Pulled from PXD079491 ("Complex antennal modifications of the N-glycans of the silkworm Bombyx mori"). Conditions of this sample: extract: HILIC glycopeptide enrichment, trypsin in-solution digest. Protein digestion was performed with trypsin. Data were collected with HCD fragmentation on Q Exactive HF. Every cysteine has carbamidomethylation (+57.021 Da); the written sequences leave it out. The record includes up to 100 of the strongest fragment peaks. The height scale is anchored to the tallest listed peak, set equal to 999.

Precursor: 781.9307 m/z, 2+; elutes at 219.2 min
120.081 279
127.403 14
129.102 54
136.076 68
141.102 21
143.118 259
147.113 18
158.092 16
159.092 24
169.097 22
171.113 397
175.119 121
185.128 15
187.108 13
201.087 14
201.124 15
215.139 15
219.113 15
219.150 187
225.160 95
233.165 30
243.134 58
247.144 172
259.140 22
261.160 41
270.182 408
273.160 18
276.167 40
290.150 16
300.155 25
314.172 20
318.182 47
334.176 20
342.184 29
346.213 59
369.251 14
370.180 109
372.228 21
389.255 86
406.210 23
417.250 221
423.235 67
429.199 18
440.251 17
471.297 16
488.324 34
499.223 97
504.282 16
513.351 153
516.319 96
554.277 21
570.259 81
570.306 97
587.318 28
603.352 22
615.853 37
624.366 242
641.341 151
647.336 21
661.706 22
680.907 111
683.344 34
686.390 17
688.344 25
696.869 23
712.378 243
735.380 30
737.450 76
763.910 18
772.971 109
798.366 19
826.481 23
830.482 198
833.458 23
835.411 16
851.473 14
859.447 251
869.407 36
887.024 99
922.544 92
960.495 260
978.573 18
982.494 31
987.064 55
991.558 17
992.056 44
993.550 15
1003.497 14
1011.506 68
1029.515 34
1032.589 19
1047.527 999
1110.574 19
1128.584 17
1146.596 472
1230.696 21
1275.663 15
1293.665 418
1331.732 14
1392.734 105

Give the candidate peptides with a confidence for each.
1. AVVFVSTFAAFFTR (99%)

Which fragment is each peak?
120.081: imm(F), 143.118: a2+, 158.092: y1-NH3+, 169.097: internal VS-H2O, 171.113: b2+, 175.119: y1+, 187.108: internal VS, 219.113: internal FA, 219.150: internal VF-CO, 247.144: internal VF, 259.140: y2-NH3+, 270.182: b3+, 276.167: y2+, 290.150: internal FAA, 334.176: internal FVS, 346.213: internal VVF, 389.255: a4+, 406.210: y3-NH3+, 417.250: b4+, 423.235: y3+, 488.324: a5+, 516.319: b5+, 570.306: y4+, 603.352: b6+, 641.341: y5+, 647.336: y11++, 686.390: b7-H2O+, 696.869: y12++, 712.378: y6+, 833.458: b8-H2O+, 851.473: b8+, 859.447: y7+, 960.495: y8+, 993.550: b10+, 1029.515: y9-H2O+, 1047.527: y9+, 1128.584: y10-H2O+, 1146.596: y10+, 1275.663: y11-H2O+, 1293.665: y11+, 1392.734: y12+